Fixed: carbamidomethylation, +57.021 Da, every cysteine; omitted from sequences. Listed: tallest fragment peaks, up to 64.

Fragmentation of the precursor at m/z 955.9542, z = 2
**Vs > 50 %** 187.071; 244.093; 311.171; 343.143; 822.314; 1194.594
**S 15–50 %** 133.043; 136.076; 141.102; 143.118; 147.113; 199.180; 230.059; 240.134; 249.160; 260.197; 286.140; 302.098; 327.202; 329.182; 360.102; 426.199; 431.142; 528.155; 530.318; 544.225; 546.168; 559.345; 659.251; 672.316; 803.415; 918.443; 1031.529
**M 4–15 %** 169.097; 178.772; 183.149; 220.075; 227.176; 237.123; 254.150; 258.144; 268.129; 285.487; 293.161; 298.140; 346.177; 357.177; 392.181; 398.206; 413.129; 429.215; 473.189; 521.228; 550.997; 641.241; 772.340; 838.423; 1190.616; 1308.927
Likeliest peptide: ADGICSIYLDEDADLIK (confident)
Modified residues: only the fixed ones
Calculated monoisotopic mass: 1909.8979 Da
Mass error: -2.1 ppm
Matched intensity: 44%
Bond coverage: 10 of 16
Protein match: Gamma-glutamyl phosphate reductase (PRO2, P54885)
Position in protein: 226-242
Neutral mass: 1909.894 Da
Specificity: one end was not made by the enzyme
Assignments:
| m/z | ion |
|---|---|
| 133.043 | Imm-C(cam) |
| 136.076 | Imm-Y |
| 147.113 | y(1) |
| 187.071 | b(2) |
| 244.093 | b(3) |
| 260.197 | y(2) |
| 286.140 | internal DGI |
| 302.098 | internal DAD |
| 329.182 | a(4) |
| 357.177 | b(4) |
| 360.102 | internal DED |
| 392.181 | internal YLD |
| 431.142 | internal DEDA |
| 473.189 | internal LDED |
| 521.228 | internal YLDE |
| 559.345 | y(5) |
| 803.415 | y(7) |
| 918.443 | y(8) |
| 1031.529 | y(9) |
| 1194.594 | y(10) |

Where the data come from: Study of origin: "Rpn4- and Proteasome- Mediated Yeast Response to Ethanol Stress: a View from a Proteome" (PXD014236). Taxonomy: Saccharomyces cerevisiae. Sample details: medium: YPD. Cleavage enzyme: trypsin. Run on Q Exactive HF.